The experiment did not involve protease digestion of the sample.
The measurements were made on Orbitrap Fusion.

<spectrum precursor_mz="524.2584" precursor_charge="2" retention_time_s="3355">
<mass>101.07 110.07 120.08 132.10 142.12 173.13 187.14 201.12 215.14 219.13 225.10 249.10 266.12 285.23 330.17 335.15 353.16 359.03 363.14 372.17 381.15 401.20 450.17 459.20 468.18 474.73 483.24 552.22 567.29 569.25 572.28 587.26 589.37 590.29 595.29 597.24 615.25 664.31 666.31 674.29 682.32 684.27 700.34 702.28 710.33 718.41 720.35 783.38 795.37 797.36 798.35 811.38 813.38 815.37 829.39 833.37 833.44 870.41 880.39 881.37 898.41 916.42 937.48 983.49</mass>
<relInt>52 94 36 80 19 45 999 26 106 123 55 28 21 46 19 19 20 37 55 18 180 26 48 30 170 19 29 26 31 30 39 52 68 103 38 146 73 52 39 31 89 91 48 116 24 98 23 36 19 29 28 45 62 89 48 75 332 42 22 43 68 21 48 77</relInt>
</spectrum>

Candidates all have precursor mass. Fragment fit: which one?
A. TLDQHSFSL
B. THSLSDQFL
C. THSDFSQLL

A

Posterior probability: 99%
Annotation: immonium H (110.07) | immonium F (120.08) | y1 (132.10) | a2 (187.14) | y2-H2O (201.12) | b2 (215.14) | y2 (219.13) | int HS (225.10) | int QH (266.12) | b3 (330.17) | int QHS-H2O (335.15) | int QHS (353.16) | int HSF (372.17) | int DQH (381.15) | int HSFS (459.20) | int DQHS (468.18) | a5 (567.29) | y5-H2O (572.28) | y5 (590.29) | b5 (595.29) | b6-H2O (664.31) | b6 (682.32) | y6-H2O (700.34) | b7-H2O (811.38) | y7-H2O (815.37) | b7 (829.39) | y7 (833.37) | b8-H2O (898.41) | b8 (916.42)